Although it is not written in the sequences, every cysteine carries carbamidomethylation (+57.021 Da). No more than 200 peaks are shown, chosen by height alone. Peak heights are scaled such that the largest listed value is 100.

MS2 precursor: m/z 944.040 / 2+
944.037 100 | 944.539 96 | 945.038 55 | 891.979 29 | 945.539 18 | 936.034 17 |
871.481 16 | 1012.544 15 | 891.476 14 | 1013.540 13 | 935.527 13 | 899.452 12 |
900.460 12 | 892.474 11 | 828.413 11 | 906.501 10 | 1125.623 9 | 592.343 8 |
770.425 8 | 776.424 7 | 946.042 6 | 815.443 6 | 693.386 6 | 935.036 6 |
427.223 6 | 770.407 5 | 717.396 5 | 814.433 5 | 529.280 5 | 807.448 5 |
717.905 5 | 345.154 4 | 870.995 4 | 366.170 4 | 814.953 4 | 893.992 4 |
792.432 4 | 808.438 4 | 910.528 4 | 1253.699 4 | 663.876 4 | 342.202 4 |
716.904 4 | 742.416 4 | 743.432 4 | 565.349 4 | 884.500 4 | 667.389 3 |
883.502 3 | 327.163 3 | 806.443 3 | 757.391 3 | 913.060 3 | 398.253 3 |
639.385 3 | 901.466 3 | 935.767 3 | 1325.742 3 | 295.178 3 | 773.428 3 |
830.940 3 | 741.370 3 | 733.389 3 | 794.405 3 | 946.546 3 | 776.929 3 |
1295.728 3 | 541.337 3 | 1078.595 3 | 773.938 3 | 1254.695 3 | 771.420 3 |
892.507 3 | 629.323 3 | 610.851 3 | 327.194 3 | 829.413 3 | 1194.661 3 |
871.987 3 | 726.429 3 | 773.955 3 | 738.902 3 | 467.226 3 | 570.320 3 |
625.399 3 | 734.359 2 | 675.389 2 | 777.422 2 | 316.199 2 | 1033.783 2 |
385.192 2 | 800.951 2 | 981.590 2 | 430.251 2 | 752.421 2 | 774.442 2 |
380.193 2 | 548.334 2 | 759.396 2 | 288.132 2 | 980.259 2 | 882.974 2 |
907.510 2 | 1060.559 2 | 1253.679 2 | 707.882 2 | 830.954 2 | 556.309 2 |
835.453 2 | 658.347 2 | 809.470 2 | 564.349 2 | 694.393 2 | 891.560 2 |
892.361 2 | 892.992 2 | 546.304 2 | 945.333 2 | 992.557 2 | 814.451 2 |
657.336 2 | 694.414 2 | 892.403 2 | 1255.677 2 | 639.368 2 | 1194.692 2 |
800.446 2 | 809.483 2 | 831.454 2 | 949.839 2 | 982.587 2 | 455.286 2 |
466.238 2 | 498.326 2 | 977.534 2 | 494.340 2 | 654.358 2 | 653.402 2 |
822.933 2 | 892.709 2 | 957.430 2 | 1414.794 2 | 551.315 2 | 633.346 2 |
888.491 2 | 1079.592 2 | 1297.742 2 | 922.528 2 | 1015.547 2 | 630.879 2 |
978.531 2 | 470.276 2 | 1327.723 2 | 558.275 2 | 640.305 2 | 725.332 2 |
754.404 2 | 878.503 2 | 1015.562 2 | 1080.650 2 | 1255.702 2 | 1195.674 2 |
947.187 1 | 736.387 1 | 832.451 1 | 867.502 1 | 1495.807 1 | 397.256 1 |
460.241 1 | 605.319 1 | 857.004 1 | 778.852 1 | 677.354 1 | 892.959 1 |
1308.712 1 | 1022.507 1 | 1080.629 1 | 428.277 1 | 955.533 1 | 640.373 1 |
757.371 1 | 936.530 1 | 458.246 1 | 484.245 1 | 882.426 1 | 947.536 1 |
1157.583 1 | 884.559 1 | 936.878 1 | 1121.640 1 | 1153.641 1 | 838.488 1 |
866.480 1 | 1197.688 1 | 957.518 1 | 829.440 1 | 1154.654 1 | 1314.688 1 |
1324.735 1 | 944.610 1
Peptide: LIDLHTNVATAVLEHIK
Conf.: almost certain, 99%
Modified residues: none; Molecular formula: C85H143N23O25; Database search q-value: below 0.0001; From protein: Sec1 family domain-containing protein 1 (SCFD1, Q8WVM8); Residues: 398-414; Precursor neutral mass: 1886.065 Da; Residues whose order the peaks leave open: A11-V12, L13-E14
Peak labels: 397.256 [y3]; 639.385 [y5]; 809.483 [y7]; 910.528 [y8]; 981.590 [y9]; 1080.629 [y10]; 1194.661 [y11]; 1295.728 [y12]; 716.904 [y13²⁺]; 773.428 [y14²⁺]; 830.954 [y15²⁺]; 342.202 [b3]; 455.286 [b4]; 592.343 [b5]; 693.386 [b6]; 807.448 [b7]; 906.501 [b8]; 977.534 [b9]; 1078.595 [b10]; 814.451 [b15²⁺]; 870.995 [b16²⁺]; 892.507 [y8-H2O]; 639.368 [y12-H2O²⁺]; 1414.794 [y13-H2O]; 707.882 [y13-H2O²⁺]; 878.503 [y16-H2O²⁺]; 675.389 [b6-H2O]; 888.491 [b8-H2O]; 1060.559 [b10-H2O]; 564.349 [a5]; 935.036 [p-H2O²⁺]; 935.527 [p-NH3²⁺]; 944.037 [p²⁺]; 380.193 [int LEH]; 466.238 [int LHTN]; 467.226 [int DLHT]; 694.393 [b6 iso1]; 831.454 [y15²⁺ iso1]; 907.510 [b8 iso1]; 936.034 [p-NH3²⁺ iso1]; 936.530 [p-NH3²⁺ iso2]; 944.539 [p²⁺ iso1]; 945.038 [p²⁺ iso2]; 945.539 [p²⁺ iso3]; 978.531 [b9 iso1]; 982.587 [y9 iso1]; 1079.592 [b10 iso1]; 1195.674 [y11 iso1]

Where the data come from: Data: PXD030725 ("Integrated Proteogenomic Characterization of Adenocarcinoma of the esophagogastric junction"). Species sampled: Homo sapiens. Recorded for this sample: material: esophagogastric junction tissue. Digestion of the proteins employed trypsin. Run on autoflex.